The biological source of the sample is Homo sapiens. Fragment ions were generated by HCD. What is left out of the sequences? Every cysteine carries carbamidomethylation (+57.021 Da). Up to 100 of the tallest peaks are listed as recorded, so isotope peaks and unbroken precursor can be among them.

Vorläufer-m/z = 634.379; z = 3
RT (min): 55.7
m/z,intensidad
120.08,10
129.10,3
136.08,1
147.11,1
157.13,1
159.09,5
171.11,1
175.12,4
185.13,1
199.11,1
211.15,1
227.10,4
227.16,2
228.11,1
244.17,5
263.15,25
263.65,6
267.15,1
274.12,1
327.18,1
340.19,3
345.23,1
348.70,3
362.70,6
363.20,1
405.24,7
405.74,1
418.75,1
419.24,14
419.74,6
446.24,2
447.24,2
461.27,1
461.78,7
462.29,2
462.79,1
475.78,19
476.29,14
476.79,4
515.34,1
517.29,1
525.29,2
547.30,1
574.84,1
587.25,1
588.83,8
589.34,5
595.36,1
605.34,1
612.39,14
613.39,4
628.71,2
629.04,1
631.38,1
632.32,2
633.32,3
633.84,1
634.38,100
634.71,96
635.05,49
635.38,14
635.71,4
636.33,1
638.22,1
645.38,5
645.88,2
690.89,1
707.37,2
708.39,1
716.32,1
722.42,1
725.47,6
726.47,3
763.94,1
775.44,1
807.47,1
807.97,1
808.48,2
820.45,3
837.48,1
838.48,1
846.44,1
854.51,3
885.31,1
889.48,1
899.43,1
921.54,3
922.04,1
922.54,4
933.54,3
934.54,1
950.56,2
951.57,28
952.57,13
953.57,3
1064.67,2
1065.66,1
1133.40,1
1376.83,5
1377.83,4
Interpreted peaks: 175.12 [y1 +R], 345.23 [y3 +GL], 515.34 [y5 +GL], 612.39 [y6 +P], 725.47 [y7 +L], 854.51 [y8 +E], 951.57 [y9 +P], 1064.67 [y10 +L], 1376.83 [y13 +QAL], 525.29 [b4], 263.15 [b4++], 327.18 [b5++ +Q], 362.70 [b6++ +A], 837.48 [b7 +L], 419.24 [b7++], 950.56 [b8 +L], 475.78 [b8++], 588.83 [b10++ +PE], 645.38 [b11++ +L], 722.42 [b13++ +PG], 807.47 [b15++ +LG], 595.36 [y6-NH3], 636.33 [b5-NH3], 707.37 [b6-NH3], 820.45 [b7-NH3], 933.54 [b8-NH3], 628.71 [prec-NH3+++], 634.38 [prec+++], 157.13 [internal AL-CO], 171.11 [internal GL], 185.13 [internal AL], 199.11 [internal PE-CO], 211.15 [internal LP], 227.10 [internal PE], 340.19 [internal LPE], 228.11 [internal PE isotope], 263.65 [b4++ isotope], 363.20 [b6++ isotope], 419.74 [b7++ isotope], 476.29 [b8++ isotope], 476.79 [b8++ 2nd isotope], 589.34 [b10++ isotope], 613.39 [y6 isotope], 629.04 [prec-NH3+++ isotope], 634.71 [prec+++ isotope], 635.05 [prec+++ 2nd isotope], 635.38 [prec+++ 3rd isotope], 645.88 [b11++ isotope], 726.47 [y7 isotope], 807.97 [b15++ isotope], 838.48 [b7 isotope], 934.54 [b8-NH3 isotope], 952.57 [y9 isotope], 953.57 [y9 2nd isotope], 1065.66 [y10 isotope], 1377.83 [y13 isotope]
Candidates:
#1 RRPDQALLPELPGLGLR: very high
Modifications: none | Elemental formula: C84H145N27O23 | Matched intensity: 85% | Order not shown by the fragments: R1-D4